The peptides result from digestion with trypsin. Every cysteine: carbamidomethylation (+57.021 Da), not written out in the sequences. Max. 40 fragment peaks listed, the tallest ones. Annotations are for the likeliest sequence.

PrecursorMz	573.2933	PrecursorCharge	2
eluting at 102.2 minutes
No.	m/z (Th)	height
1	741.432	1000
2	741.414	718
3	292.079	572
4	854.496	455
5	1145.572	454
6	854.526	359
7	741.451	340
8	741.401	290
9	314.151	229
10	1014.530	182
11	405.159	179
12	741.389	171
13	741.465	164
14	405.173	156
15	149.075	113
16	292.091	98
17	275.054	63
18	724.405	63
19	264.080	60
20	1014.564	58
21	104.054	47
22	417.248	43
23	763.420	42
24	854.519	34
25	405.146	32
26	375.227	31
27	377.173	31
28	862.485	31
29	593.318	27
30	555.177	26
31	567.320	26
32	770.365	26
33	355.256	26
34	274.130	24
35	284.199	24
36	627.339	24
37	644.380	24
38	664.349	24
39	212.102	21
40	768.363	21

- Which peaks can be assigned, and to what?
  {"417.248": "y3", "644.380": "y5", "741.432": "y6", "854.519": "y7", "1014.530": "y8", "292.079": "b2", "405.159": "b3", "627.339": "y5-NH3", "724.405": "y6-NH3", "264.080": "a2", "377.173": "a3", "567.320": "int PNILE", "104.054": "immonium M"}

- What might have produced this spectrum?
  MCIPNILER, probability 99%

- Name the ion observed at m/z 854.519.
  The annotation at m/z 854.519 is y7, which stands for the last 7 residues (IPNILER), charge 1+.